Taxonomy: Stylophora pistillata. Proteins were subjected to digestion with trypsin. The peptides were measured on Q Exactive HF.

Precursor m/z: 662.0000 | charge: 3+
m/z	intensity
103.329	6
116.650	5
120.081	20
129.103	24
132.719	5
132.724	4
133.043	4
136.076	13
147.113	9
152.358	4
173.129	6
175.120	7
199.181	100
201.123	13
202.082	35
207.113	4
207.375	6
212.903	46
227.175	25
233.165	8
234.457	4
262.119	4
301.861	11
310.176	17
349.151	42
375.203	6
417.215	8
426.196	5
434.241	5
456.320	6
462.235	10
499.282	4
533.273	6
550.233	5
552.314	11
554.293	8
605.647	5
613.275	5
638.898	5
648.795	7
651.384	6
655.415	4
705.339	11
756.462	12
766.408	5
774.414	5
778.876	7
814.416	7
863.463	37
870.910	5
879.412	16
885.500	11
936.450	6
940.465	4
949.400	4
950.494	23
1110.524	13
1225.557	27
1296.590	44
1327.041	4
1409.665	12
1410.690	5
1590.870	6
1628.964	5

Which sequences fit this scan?
- LISNFLADC(cam)SPDVNKYK: confident, 99%

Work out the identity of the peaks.
147.113 = y1 | 310.176 = y2 | 552.314 = y4 | 651.384 = y5 | 766.408 = y6 | 863.463 = y7 | 950.494 = y8 | 1110.524 = y9 | 1225.557 = y10 | 613.275 = y10++ | 1296.590 = y11 | 648.795 = y11++ | 1409.665 = y12 | 705.339 = y12++ | 778.876 = y13++ | 879.412 = y15++ | 227.175 = b2 | 129.103 = y1-H2O | 199.181 = a2 | 173.129 = internal IS-CO | 201.123 = internal IS | 202.082 = internal SN | 262.119 = internal NF | 349.151 = internal SNF | 375.203 = internal NFL | 426.196 = internal PDVN | 462.235 = internal ISNF | 554.293 = internal PDVNK | 120.081 = immonium F | 133.043 = immonium C(cam) | 136.076 = immonium Y